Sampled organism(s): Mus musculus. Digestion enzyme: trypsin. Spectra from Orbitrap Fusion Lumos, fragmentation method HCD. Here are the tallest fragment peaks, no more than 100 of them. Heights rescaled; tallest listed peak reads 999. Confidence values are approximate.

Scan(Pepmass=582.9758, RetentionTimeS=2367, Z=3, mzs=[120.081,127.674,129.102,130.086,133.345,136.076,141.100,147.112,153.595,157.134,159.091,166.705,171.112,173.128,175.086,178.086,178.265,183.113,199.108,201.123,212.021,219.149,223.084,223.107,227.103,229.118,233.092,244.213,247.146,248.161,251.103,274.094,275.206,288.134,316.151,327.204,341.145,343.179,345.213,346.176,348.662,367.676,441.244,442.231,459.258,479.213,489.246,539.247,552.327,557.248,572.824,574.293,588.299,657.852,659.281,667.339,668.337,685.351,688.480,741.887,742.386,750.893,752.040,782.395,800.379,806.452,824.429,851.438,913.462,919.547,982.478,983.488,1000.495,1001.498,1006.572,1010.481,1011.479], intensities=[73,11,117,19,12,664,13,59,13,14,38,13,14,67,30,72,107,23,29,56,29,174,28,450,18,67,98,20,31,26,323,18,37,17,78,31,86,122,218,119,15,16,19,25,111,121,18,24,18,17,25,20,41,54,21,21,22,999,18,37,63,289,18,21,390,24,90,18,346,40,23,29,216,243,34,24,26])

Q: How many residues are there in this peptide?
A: The peptide is 15 residues long.

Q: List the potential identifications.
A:
#1 VFWGNHSLETSTIKK (confidence 0.99)

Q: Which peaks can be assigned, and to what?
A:
147.112  y1
275.206  y2
806.452  y7
919.547  y8
1006.572  y9
657.852  y12 2+
750.893  y13 2+
824.429  y14 2+
247.146  b2
129.102  y1-H2O
130.086  y1-NH3
741.887  y13-H2O 2+
742.386  y13-NH3 2+
219.149  a2
120.081  F immonium
159.091  W immonium
Probable second peptide in the scan: YSLDPENPTK, 2+, precursor 582.28. Ions: y2 248.161, b2 251.103, y3 345.213, y4 459.258, b4 479.213, y5 588.299, y6 685.351, y7 800.379, y8 913.462, y9 1000.495